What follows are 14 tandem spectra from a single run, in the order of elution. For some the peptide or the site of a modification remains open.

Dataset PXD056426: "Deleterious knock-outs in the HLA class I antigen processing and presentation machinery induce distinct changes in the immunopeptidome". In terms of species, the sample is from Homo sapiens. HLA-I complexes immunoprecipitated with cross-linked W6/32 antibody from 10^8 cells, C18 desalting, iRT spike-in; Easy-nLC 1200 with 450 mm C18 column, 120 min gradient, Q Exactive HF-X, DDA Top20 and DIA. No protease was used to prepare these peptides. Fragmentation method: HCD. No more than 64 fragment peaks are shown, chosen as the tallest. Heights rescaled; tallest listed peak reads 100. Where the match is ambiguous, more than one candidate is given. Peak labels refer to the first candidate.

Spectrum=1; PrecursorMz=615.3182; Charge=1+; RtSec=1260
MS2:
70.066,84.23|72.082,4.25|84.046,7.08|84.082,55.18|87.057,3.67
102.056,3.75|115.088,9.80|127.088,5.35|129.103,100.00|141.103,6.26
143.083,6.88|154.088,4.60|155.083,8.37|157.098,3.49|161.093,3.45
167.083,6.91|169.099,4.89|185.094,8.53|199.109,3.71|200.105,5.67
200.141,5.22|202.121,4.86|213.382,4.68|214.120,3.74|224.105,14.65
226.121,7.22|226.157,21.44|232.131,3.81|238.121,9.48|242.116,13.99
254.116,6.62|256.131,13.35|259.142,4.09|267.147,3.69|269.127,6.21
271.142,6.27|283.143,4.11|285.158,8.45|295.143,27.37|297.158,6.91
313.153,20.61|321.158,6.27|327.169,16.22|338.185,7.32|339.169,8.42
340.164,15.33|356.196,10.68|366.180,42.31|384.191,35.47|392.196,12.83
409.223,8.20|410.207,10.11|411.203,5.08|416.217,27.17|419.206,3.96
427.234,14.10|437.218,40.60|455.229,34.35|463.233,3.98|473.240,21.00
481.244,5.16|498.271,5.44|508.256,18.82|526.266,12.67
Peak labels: imm(P) at 70.066; b5-H2O at 366.180; b6-H2O at 437.218; b5 at 384.191; b6 at 455.229; b4-H2O at 295.143; b4 at 313.153; b7-H2O at 508.256; a6 at 427.234; b3 at 242.116; b7 at 526.266; a5 at 356.196; y4-H2O at 285.158; b2 at 155.083; y2-H2O at 143.083; a7 at 498.271; a2 at 127.088; y3 at 232.131; a3 at 214.120; y2 at 161.093
Rank 1: PGSAAAAA
Est. probability: 55%
Other contenders: AAGPSAAA (25%); PGASAAAA (5%)
More than one sequence is compatible with the scan.
Precursor neutral mass: 614.311 Da

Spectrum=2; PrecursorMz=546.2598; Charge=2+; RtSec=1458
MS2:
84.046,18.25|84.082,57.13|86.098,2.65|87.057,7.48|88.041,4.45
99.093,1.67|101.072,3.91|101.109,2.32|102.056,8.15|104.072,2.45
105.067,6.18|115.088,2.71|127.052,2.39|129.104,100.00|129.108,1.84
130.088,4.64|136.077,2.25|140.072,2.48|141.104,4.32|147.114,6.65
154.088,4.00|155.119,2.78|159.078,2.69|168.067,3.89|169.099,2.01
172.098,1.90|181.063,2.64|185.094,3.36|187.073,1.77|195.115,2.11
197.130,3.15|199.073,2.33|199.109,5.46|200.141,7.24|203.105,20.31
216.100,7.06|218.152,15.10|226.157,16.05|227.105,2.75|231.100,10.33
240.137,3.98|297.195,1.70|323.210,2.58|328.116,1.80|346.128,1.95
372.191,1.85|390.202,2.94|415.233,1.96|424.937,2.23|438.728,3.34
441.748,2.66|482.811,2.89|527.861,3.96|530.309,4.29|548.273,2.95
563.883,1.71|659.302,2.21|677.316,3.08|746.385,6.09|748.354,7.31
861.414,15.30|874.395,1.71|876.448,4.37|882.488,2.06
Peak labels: a2 at 203.105; imm(E-H2O) at 84.046; y7 at 861.414; b2 at 231.100; imm(E) at 102.056; imm(N) at 87.057; y6 at 746.385; imm(D) at 88.041; y4 at 530.309; imm(Q) at 101.072; imm(L/I) at 86.098; b3 at 346.128; b3-H2O at 328.116
Rank 1: TEDSENQRL
Est. probability: 85%
Calculated mass: 1090.4891 Da
Precursor mass error: +14.6 ppm
Organism: Homo sapiens
Precursor neutral mass: 1090.505 Da

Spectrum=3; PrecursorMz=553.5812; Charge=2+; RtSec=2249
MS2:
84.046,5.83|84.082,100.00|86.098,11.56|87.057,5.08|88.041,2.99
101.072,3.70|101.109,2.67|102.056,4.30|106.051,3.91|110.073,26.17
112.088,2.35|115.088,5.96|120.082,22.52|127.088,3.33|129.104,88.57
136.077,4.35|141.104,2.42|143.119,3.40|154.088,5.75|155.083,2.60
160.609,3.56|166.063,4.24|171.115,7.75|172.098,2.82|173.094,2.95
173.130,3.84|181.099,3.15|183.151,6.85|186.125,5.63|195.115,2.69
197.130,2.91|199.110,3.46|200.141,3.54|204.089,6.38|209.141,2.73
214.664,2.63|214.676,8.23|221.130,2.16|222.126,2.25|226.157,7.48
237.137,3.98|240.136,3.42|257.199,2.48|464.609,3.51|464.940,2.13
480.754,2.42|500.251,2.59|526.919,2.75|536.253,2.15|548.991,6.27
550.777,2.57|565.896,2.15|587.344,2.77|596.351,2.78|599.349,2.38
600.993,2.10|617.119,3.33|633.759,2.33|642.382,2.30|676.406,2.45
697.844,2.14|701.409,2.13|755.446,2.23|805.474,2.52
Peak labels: none
Rank 1: unknown
Precursor neutral mass: 1105.148 Da

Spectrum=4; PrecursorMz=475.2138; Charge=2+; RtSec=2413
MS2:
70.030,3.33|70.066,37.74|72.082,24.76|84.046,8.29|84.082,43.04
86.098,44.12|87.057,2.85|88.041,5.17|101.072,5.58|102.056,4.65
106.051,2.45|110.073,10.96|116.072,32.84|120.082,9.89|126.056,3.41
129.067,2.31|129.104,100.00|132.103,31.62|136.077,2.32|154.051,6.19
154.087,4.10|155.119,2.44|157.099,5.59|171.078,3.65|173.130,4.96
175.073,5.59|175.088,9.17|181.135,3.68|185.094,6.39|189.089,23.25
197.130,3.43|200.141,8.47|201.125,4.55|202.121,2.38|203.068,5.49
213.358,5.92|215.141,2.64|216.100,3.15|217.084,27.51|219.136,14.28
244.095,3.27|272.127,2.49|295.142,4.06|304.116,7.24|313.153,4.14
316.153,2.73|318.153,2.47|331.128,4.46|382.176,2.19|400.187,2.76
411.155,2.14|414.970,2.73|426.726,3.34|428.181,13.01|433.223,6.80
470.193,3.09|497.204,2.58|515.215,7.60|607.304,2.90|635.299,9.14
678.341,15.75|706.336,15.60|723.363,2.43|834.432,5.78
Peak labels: imm(L/I) at 86.098; imm(P) at 70.066; y1 at 132.103; b2 at 217.084; a2 at 189.089; y2 at 219.136; internal PSQD at 428.181; imm(E-H2O) at 84.046; internal PSQDS at 515.215; b3 at 304.116; imm(Q) at 101.072; imm(D) at 88.041; imm(E) at 102.056; y2-H2O at 201.125; internal SQD at 331.128; internal PSQ at 313.153; internal PSQ-H2O at 295.142; b5-H2O at 470.193; internal SPSQ at 400.187; y3-H2O at 316.153; internal SPS at 272.127
Rank 1: SESPSQDSL
Est. probability: 99%
Calculated mass: 948.4036 Da
Precursor mass error: +9.9 ppm
Organism: Homo sapiens
Precursor neutral mass: 948.413 Da

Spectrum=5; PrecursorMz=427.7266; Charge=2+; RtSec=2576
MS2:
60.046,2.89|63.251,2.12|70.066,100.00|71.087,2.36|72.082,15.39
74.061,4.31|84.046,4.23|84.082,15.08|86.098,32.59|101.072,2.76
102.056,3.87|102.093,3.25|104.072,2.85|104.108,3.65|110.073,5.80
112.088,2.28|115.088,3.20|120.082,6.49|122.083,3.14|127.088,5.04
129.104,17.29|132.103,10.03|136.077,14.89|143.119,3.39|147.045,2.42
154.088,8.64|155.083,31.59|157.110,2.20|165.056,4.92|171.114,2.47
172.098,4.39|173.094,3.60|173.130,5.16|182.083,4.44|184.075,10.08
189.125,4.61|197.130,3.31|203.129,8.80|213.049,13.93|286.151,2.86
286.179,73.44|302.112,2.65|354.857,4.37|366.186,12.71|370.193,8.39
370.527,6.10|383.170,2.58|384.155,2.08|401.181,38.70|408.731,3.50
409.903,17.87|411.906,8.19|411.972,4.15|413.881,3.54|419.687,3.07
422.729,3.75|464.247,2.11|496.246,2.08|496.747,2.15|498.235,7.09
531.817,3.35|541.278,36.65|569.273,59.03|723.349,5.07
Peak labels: imm(P) at 70.066; y3 at 286.179; b5 at 569.273; b3 at 401.181; a5 at 541.278; imm(L/I) at 86.098; internal PG at 155.083; y1 at 132.103; b4 at 498.235; b7 at 723.349; internal PG-CO at 127.088; y2 at 189.125; imm(E-H2O) at 84.046; imm(E) at 102.056; b2 at 286.151; b3-H2O at 383.170; y2-H2O at 171.114; imm(R-NH3) at 112.088; b3-NH3 at 384.155
Rank 1: REDPAPGL
Est. probability: 99%
Calculated mass: 853.4294 Da
Precursor mass error: +10.8 ppm
Organism: Homo sapiens
Precursor neutral mass: 853.439 Da

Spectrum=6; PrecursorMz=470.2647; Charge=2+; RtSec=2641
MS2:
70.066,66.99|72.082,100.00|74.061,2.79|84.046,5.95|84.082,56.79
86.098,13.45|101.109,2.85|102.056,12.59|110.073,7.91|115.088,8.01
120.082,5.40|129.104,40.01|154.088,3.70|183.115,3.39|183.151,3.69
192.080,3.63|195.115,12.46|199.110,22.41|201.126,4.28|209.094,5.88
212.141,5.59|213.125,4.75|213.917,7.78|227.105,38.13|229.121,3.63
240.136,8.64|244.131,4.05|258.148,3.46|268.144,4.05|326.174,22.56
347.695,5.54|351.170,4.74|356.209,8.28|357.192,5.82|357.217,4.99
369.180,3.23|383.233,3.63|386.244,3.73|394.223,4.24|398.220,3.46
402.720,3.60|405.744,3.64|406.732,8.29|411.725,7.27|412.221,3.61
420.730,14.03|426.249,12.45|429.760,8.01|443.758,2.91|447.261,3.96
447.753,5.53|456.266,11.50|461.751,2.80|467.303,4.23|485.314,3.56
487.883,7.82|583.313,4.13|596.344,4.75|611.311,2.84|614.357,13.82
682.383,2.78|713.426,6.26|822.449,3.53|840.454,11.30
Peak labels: none
Rank 1: no confident match
Precursor neutral mass: 938.515 Da

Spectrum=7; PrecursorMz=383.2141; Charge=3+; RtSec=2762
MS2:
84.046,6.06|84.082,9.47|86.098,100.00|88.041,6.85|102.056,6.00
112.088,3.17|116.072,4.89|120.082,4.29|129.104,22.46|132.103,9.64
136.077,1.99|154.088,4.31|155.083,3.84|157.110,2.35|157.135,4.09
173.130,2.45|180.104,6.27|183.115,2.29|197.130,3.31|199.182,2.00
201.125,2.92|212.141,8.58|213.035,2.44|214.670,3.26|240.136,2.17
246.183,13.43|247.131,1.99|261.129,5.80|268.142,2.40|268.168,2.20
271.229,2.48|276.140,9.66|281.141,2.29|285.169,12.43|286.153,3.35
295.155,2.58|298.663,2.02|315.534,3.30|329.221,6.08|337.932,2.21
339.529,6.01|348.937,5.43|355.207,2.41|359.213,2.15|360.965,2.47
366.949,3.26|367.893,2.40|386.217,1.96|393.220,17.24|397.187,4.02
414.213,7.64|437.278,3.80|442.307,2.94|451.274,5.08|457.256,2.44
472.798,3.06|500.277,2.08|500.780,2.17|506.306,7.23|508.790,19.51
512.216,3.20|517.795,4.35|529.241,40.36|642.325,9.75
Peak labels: imm(L/I) at 86.098; b4 at 529.241; y3 at 393.220; y2 at 246.183; b2 at 285.169; b5 at 642.325; internal M(+15.99)K at 276.140; imm(K-NH3) at 84.082; b3 at 414.213; y4 at 506.306; imm(D) at 88.041; y3-CH4SO at 329.221; imm(E-H2O) at 84.046; imm(E) at 102.056; internal IM(+15.99) at 261.129; b3-NH3 at 397.187; b4-NH3 at 512.216; imm(R-NH3) at 112.088; y4-CH4SO at 442.307; b2-NH3 at 268.142; a3 at 386.217
Rank 1: RQEDLIM(+15.99)KV
Est. probability: 99%
Calculated mass: 1146.6067 Da
Precursor mass error: +12.0 ppm
Organism: Homo sapiens
Precursor neutral mass: 1146.620 Da

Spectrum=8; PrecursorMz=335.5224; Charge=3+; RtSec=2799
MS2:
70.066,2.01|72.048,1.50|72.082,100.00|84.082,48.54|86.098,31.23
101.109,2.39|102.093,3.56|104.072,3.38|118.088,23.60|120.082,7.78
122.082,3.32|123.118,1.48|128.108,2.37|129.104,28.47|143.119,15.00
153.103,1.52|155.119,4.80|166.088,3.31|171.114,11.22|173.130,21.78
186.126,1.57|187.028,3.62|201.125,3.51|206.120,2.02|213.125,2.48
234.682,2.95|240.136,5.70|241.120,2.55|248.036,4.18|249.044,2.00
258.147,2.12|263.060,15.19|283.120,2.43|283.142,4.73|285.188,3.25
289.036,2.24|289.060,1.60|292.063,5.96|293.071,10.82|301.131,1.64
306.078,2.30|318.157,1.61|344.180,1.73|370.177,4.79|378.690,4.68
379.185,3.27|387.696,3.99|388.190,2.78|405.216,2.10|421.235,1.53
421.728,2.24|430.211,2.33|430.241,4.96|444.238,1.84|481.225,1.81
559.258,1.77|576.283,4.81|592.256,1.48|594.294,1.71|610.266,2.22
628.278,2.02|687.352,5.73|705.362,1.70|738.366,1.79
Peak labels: imm(V) at 72.082; imm(L/I) at 86.098; y1 at 118.088; internal SL-CO at 173.130; a2 at 143.119; b2 at 171.114; b7 at 687.352; internal LGS-H2O at 240.136; internal SL at 201.125; internal LGS at 258.147; b2-H2O at 153.103
Rank 1: GLTNMLGSLV
Est. probability: 50%
Other contenders: KGNFTLPEV (10%)
More than one sequence is compatible with the scan.
Precursor neutral mass: 1003.545 Da

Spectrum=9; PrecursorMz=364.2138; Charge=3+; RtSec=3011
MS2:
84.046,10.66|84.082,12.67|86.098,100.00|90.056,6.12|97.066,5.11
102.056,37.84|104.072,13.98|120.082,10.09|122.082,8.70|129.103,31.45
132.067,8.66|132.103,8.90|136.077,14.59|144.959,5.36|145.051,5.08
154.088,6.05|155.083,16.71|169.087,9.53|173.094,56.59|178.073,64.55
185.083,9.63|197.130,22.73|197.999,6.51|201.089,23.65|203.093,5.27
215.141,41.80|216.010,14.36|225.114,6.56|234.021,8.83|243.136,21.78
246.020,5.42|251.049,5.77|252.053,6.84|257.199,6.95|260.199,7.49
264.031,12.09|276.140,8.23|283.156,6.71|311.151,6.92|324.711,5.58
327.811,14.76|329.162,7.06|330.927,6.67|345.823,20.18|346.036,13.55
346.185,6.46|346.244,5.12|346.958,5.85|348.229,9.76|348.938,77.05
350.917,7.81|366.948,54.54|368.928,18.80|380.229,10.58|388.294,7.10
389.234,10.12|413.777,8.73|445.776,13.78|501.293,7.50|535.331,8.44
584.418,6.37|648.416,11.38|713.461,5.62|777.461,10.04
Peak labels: imm(L/I) at 86.098; a2 at 173.094; imm(E) at 102.056; b2 at 201.089; y7^2 at 445.776; imm(K-NH3) at 84.082; y5 at 648.416; imm(E-H2O) at 84.046; y6-H2O^2 at 380.229; y6^2 at 389.234; y6 at 777.461; y1 at 132.103; y7-CH4SO^2 at 413.777; y4 at 535.331; y8-H2O^2 at 501.293; y2 at 260.199; y3 at 388.294; y5-CH4SO at 584.418; y6-CH4SO at 713.461; y5^2 at 324.711
Rank 1: AEIEIM(+15.99)KKL
Est. probability: 99%
Calculated mass: 1089.6104 Da
Precursor mass error: +8.4 ppm
Organism: Homo sapiens
Precursor neutral mass: 1089.620 Da

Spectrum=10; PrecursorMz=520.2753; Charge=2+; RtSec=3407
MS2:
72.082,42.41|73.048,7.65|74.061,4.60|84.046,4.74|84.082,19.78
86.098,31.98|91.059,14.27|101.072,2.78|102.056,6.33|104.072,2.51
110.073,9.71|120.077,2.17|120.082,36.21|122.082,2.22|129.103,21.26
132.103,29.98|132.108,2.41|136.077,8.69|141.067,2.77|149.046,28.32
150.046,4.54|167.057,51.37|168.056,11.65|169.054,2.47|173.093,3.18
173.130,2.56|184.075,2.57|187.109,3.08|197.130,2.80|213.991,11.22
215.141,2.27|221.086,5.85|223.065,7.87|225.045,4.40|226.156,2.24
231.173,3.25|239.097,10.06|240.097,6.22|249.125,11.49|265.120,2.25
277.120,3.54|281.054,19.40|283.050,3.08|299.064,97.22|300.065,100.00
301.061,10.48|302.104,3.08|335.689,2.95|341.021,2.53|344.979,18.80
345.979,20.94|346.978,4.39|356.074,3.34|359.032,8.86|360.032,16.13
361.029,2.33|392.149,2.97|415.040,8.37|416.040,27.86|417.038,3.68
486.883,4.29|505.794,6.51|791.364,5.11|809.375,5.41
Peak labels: imm(V) at 72.082; imm(F) at 120.082; imm(L/I) at 86.098; y1 at 132.103; imm(K-NH3) at 84.082; a2 at 249.125; imm(E) at 102.056; b7 at 809.375; b7-H2O at 791.364; imm(E-H2O) at 84.046; imm(T) at 74.061; b2 at 277.120; y2 at 231.173; b3 at 392.149
Rank 1: FEDKTTSVL
Est. probability: 98%
Calculated mass: 1038.5233 Da
Precursor mass error: +12.2 ppm
Organism: Homo sapiens
Precursor neutral mass: 1038.536 Da

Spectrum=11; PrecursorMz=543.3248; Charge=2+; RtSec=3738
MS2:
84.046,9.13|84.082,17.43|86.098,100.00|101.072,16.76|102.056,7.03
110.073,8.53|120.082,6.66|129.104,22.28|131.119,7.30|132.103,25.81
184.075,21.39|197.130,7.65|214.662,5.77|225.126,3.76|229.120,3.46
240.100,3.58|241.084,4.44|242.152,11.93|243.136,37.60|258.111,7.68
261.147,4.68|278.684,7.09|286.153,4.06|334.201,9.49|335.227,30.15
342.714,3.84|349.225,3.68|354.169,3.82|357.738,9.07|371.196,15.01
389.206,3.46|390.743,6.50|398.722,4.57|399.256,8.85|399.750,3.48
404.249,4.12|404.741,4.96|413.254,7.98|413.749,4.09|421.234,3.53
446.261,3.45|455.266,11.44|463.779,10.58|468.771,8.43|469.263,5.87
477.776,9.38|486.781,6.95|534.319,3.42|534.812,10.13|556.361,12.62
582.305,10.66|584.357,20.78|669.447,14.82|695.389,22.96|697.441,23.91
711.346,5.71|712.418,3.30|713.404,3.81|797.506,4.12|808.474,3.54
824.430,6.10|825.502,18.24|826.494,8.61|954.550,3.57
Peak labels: imm(L/I) at 86.098; y2-H2O at 243.136; y1 at 132.103; b6 at 697.441; b5 at 584.357; b7 at 825.502; imm(K-NH3) at 84.082; imm(Q) at 101.072; y3-H2O at 371.196; a6 at 669.447; a5 at 556.361; internal LQ at 242.152; prec-NH3^2 at 534.812; b8^2 at 477.776; imm(E-H2O) at 84.046; b7 iso1 at 826.494; b8-H2O^2 at 468.771; b7^2 at 413.254; internal QE at 258.111; imm(E) at 102.056; b8-NH3^2 at 469.263; b7-NH3^2 at 404.741; y2 at 261.147; b7-H2O^2 at 404.249; a7 at 797.506; b7^2 iso1 at 413.749; b2 at 286.153; b6^2 at 349.225; internal QE-H2O at 240.100; b8 at 954.550; b7-NH3 at 808.474; y3 at 389.206; prec-H2O^2 at 534.319
Rank 1: REKGILQEL
Est. probability: 99%
Calculated mass: 1084.6241 Da
Precursor mass error: +10.1 ppm
Organism: Homo sapiens
Precursor neutral mass: 1084.635 Da

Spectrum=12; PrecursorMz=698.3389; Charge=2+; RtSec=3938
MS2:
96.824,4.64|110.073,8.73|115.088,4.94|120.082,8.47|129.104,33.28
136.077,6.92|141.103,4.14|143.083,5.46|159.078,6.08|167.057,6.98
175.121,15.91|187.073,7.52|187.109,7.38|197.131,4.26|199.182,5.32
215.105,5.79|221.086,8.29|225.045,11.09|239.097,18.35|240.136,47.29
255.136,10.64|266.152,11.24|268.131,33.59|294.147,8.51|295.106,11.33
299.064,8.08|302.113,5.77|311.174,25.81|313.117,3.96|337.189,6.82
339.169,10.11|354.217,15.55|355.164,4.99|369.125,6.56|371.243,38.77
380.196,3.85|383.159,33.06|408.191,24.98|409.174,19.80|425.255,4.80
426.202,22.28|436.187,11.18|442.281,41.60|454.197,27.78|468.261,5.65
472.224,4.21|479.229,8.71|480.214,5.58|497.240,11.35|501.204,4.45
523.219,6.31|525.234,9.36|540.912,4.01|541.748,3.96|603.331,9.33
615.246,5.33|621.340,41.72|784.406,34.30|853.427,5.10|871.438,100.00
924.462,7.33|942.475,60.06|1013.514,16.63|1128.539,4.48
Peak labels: none
Rank 1: unidentified
Precursor neutral mass: 1394.663 Da

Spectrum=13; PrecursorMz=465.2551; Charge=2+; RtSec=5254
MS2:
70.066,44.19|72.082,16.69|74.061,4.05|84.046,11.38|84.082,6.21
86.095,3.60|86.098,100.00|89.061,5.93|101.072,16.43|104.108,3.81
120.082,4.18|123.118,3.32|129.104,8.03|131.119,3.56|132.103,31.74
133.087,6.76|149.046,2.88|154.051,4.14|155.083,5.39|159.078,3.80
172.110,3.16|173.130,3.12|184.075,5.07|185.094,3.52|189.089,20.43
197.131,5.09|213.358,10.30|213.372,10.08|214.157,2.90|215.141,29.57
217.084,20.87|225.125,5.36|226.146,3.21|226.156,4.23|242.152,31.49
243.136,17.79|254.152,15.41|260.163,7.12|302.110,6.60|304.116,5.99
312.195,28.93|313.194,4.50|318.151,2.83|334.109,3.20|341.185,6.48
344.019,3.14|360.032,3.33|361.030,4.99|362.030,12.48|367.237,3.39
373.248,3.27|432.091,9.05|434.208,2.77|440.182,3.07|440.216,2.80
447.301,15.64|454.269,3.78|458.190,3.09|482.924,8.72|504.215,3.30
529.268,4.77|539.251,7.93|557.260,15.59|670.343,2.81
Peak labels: imm(L/I) at 86.098; imm(P) at 70.066; y1 at 132.103; y2-H2O at 242.152; b2 at 217.084; a2 at 189.089; y2-NH3 at 243.136; imm(V) at 72.082; imm(Q) at 101.072; b6 at 557.260; internal PGV at 254.152; imm(E-H2O) at 84.046; b6-H2O at 539.251; y2 at 260.163; internal SPGV at 341.185; b3 at 304.116; internal PG at 155.083; a6 at 529.268; internal SP at 185.094; internal PGVL at 367.237; y3 at 373.248; b5 at 458.190; b5-H2O at 440.182; b7 at 670.343
Rank 1: SESPGVLQL
Est. probability: 99%
Calculated mass: 928.4866 Da
Precursor mass error: +9.8 ppm
Organism: Homo sapiens
Precursor neutral mass: 928.496 Da

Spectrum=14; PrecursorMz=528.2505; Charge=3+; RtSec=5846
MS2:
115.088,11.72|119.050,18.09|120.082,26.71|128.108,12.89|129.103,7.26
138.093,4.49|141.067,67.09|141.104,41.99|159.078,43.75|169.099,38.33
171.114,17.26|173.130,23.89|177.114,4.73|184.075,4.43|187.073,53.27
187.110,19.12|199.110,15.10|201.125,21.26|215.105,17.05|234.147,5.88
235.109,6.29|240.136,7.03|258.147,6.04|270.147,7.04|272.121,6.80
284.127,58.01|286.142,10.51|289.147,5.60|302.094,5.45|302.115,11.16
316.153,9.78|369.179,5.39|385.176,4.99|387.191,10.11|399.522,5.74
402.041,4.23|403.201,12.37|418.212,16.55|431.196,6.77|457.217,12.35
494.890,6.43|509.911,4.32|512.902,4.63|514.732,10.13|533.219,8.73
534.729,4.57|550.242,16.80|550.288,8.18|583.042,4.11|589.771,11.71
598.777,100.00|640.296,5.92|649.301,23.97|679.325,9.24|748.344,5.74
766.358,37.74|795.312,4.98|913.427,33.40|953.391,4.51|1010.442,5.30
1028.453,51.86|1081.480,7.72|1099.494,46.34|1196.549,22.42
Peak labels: none
Rank 1: no peptide assigned
Precursor neutral mass: 1581.730 Da